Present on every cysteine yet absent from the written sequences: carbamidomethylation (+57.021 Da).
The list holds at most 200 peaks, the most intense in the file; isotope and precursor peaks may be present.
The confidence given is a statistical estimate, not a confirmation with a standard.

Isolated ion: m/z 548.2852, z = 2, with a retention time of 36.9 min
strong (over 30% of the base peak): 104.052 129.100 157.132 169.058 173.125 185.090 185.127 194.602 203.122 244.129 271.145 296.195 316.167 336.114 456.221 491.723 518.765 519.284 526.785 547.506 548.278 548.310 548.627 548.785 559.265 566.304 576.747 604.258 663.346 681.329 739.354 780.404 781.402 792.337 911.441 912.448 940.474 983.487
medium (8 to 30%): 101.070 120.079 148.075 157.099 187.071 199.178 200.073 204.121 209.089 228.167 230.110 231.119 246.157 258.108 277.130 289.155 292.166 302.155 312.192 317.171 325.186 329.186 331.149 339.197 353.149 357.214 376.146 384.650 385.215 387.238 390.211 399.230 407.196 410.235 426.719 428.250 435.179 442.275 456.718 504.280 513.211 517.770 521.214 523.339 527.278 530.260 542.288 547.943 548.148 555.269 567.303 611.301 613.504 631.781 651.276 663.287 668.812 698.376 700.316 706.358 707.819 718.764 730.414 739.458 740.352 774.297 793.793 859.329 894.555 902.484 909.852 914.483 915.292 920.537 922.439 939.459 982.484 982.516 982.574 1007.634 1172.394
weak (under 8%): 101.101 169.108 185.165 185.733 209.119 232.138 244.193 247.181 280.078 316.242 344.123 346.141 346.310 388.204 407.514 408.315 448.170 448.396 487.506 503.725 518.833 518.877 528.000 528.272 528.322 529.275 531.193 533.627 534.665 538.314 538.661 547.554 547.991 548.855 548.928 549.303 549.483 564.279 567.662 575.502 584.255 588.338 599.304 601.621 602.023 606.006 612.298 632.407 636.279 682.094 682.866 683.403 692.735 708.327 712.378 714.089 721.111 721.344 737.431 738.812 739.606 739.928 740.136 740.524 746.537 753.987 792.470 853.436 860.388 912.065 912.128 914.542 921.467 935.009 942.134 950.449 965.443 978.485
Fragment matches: 566.304 y4, 681.329 y5, 780.404 y6, 911.441 y7, 456.221 y7(2+), 982.484 y8, 185.127 b2, 316.167 b3, 530.260 b5, 921.467 b8, 965.443 y8-17, 157.132 a2, 346.141 internal-MVD, 104.052 immonium M, 120.079 immonium F, 317.171 b3+i, 567.303 y4+i, 781.402 y6+i, 912.448 y7+i
Putative peptide: IAMVDPFFR [almost certain]
Elemental formula: C52H78N12O12S | Mass error: -2.2 ppm | Bond coverage: 6 of 8 | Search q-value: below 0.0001 | Protein match: Cytochrome P450 2B6 (CYP2B6, P20813) | Position in protein: 101-109 | Observed mass: 1094.556 Da | Stretches of unproven order: P6-F8

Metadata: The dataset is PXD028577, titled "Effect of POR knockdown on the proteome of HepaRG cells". Derived from Homo sapiens. The proteins underwent trypsin digestion. MS instrument: 6550 iFunnel Q-TOF LC/MS.